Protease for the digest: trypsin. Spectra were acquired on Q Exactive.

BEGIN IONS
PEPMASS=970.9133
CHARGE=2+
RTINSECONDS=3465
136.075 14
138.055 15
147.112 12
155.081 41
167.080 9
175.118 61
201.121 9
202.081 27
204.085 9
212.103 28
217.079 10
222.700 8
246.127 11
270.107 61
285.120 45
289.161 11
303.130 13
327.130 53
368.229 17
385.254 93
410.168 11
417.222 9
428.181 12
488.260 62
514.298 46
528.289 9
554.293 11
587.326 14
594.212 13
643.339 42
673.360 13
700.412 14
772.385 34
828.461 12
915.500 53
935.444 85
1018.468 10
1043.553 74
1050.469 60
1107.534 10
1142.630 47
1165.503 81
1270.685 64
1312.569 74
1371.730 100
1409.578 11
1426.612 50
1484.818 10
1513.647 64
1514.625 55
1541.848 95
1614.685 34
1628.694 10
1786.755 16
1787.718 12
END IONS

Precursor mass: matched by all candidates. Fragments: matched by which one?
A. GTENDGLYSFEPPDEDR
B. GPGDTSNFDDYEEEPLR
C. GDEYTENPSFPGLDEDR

Choice B, GPGDTSNFDDYEEEPLR.

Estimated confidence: 0.99
Annotation: y3 = 385.254, y7 = 935.444, y9 = 1165.503, y10 = 1312.569, y12 = 1513.647, y1 = 175.118, internal PGD = 270.107, y8 = 1050.469, b4 = 327.130, y11 = 1426.612, y4 = 514.298, internal TSN-H2O = 285.120, y5 = 643.339, b2 = 155.081, y6 = 772.385, y13 = 1614.685, b3 = 212.103, internal SN = 202.081, y3-NH3 = 368.229, y15 = 1786.755, Y immonium = 136.075, internal TSN = 303.130, b5 = 428.181, y11-NH3 = 1409.578, b5-H2O = 410.168